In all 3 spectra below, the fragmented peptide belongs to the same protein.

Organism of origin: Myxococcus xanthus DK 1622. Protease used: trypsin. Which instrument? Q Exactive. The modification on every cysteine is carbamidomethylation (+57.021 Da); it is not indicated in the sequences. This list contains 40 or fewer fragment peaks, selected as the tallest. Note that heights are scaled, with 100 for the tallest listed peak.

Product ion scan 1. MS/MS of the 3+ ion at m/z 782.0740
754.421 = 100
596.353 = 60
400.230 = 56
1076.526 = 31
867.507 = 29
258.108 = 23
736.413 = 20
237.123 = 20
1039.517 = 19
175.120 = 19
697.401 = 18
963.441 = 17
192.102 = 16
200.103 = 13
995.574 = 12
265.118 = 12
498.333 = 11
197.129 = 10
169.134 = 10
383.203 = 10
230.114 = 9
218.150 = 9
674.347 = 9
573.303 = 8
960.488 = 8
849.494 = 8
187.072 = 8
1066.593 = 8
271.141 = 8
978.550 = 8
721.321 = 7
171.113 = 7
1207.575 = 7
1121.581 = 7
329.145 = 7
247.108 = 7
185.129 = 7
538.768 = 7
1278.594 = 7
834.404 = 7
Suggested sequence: AGEYTQALELMAAQLGTPVPQR
Chance of being right: 0.99
Identified fragments: [(169.134, "internal PV-CO"), (171.113, "internal LG"), (175.120, "y1"), (185.129, "internal AL"), (187.072, "internal GE"), (192.102, "y3-NH3^2"), (197.129, "internal PV"), (200.103, "internal QA"), (230.114, "a3"), (237.123, "internal YT-CO"), (247.108, "internal YT-H2O"), (258.108, "b3"), (265.118, "internal YT"), (271.141, "internal AAQ"), (383.203, "y3-NH3"), (400.230, "y3"), (596.353, "y5"), (697.401, "y6"), (721.321, "b7"), (736.413, "y7-H2O"), (754.421, "y7"), (834.404, "b8"), (849.494, "y8-H2O"), (867.507, "y8"), (963.441, "b9"), (978.550, "y9-NH3"), (995.574, "y9"), (1066.593, "y10"), (1076.526, "b10"), (1207.575, "b11"), (1278.594, "b12")]

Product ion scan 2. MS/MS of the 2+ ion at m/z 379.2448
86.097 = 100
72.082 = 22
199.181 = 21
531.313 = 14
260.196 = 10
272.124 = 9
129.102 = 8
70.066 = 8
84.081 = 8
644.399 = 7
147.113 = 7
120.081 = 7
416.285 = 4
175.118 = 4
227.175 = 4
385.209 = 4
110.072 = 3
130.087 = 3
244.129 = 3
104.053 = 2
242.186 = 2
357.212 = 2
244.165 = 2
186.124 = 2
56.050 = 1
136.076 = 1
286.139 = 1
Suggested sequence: LLDGVLK
Chance of being right: 0.98
Identified fragments: [(72.082, "imm(V)"), (84.081, "imm(K-NH3)"), (86.097, "imm(L/I)"), (129.102, "y1-H2O"), (130.087, "y1-NH3"), (147.113, "y1"), (199.181, "a2"), (227.175, "b2"), (242.186, "y2-H2O"), (260.196, "y2"), (272.124, "internal DGV"), (286.139, "internal LDG"), (385.209, "internal LDGV"), (416.285, "y4"), (531.313, "y5"), (644.399, "y6")]

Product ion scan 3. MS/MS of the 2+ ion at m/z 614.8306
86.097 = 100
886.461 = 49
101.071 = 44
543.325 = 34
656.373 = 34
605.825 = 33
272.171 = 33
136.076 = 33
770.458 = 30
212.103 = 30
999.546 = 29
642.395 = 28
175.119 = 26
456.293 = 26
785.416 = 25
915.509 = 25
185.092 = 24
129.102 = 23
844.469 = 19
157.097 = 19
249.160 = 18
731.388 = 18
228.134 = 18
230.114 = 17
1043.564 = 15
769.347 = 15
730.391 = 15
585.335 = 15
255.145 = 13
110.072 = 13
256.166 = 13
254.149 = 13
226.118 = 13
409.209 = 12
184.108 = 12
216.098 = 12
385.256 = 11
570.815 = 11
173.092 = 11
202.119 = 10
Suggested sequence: QTITEAEALPR
Chance of being right: 0.99
Identified fragments: [(86.097, "imm(L/I)"), (101.071, "a1"), (175.119, "y1"), (202.119, "a2"), (212.103, "b2-H2O"), (230.114, "b2"), (255.145, "y2-NH3"), (272.171, "y2"), (385.256, "y3"), (456.293, "y4"), (585.335, "y5"), (605.825, "precursor-H2O^2"), (656.373, "y6"), (785.416, "y7"), (886.461, "y8"), (999.546, "y9")]

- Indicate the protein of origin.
  Tetratricopeptide repeat protein (MXAN_0945, Q1DDR7).

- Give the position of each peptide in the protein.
  LLDGVLK (142-148), QTITEAEALPR (571-581), AGEYTQALELMAAQLGTPVPQR (604-625).

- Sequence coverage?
  Coverage = 40/914 residues = 4%.